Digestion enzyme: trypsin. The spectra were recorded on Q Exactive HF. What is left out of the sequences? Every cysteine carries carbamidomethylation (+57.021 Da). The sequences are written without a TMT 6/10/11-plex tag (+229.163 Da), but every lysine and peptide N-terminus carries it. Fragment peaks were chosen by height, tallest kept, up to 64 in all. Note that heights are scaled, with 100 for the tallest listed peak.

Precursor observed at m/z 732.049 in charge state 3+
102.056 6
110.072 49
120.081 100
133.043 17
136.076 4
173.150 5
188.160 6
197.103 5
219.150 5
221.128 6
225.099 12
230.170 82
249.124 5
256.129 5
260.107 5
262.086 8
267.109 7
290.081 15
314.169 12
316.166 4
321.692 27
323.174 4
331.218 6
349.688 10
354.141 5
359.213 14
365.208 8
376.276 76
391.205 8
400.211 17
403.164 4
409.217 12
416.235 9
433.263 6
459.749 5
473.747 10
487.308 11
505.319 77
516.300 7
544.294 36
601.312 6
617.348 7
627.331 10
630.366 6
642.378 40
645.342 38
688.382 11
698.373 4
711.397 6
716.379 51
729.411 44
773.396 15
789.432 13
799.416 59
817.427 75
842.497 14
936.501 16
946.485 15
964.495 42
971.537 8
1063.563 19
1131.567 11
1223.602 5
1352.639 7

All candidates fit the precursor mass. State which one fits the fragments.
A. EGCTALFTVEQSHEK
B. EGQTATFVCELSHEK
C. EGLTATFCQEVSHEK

Candidate B.

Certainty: 99%
Peak identities: 376.276 -> y1; 505.319 -> y2; 642.378 -> y3; 321.692 -> y3++; 729.411 -> y4; 365.208 -> y4++; 842.497 -> y5; 971.537 -> y6; 1131.567 -> y7; 359.213 -> b1; 416.235 -> b2; 544.294 -> b3; 645.342 -> b4; 716.379 -> b5; 817.427 -> b6; 964.495 -> b7; 1063.563 -> b8; 1223.602 -> b9; 1352.639 -> b10; 487.308 -> y2-H2O; 711.397 -> y4-H2O; 627.331 -> b4-H2O; 698.373 -> b5-H2O; 799.416 -> b6-H2O; 946.485 -> b7-H2O; 331.218 -> a1; 516.300 -> a3; 617.348 -> a4; 688.382 -> a5; 789.432 -> a6; 936.501 -> a7; 197.103 -> internal SH-CO; 221.128 -> internal TF-CO; 225.099 -> internal SH; 249.124 -> internal TF; 260.107 -> internal VC; 262.086 -> internal CE-CO; 267.109 -> internal HE; 290.081 -> internal CE; 354.141 -> internal SHE; 403.164 -> internal CEL; 102.056 -> Imm-E; 110.072 -> Imm-H; 120.081 -> Imm-F; 133.043 -> Imm-C(cam); 230.170 -> cleaved tag